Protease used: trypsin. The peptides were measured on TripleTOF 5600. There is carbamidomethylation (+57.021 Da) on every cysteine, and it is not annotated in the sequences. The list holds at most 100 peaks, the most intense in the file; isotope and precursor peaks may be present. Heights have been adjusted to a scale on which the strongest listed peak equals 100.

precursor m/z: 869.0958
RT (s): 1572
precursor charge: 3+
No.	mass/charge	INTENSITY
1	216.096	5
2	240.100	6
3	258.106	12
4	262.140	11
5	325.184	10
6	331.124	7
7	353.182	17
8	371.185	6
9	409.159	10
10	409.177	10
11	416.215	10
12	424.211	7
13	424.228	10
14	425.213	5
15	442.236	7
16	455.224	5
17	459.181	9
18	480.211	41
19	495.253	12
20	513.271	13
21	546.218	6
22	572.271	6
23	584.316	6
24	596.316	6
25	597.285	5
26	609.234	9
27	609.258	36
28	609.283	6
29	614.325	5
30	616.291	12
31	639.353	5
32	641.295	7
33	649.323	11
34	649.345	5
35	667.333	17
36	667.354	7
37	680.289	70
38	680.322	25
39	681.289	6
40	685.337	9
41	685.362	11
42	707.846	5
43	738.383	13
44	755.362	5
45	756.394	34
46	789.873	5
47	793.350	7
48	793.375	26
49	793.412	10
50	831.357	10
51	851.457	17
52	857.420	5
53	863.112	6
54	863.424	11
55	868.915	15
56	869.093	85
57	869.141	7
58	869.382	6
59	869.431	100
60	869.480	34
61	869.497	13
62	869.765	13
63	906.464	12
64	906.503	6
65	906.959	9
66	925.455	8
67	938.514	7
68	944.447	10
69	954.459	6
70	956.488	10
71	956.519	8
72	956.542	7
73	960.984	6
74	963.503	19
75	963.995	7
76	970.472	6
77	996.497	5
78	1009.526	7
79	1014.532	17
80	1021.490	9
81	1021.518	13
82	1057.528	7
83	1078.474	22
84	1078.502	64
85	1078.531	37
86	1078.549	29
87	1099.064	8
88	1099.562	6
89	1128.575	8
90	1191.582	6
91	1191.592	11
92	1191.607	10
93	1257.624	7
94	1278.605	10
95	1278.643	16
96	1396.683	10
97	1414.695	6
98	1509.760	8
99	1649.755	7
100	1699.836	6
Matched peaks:
262.140,y2
409.177,y3
480.211,y4
609.258,y5
680.289,y6
793.375,y7
906.464,y8
1021.490,y9
1078.502,y10
1191.592,y11
1278.643,y12
789.873,y15 2+
1649.755,y16
925.455,y18 2+
960.984,y19 2+
996.497,y20 2+
258.106,b2
442.236,b4
513.271,b5
614.325,b6
685.362,b7
756.394,b8
956.519,b10
1414.695,b15
1699.836,b18
416.215,y4-CH4SO
240.100,b2-H2O
353.182,b3-H2O
424.211,b4-H2O
495.253,b5-H2O
596.316,b6-H2O
597.285,b6-NH3
667.333,b7-H2O
738.383,b8-H2O
851.457,b9-H2O
938.514,b10-H2O
1009.526,b11-H2O
1396.683,b15-H2O
1509.760,b16-H2O
863.424,precursor-NH3 3+
869.093,precursor 3+
331.124,int. DQS
681.289,y6 isotope
869.431,precursor 3+ isotope
869.765,precursor 3+ 2nd isotope
ID: EQIAATAAISAGDQSIGDLIAEAM[+15.9949]DK (0.99)
Mods: oxidation on M24
Calculated monoisotopic mass: 2604.2589 Da
Matched intensity: 59%
Backbone bonds with an ion: 19 of 25
Precursor neutral mass: 2604.266 Da
Order not shown by the fragments: E1-Q2, I3-A4, I9-S10, G12-Q14, D25-K26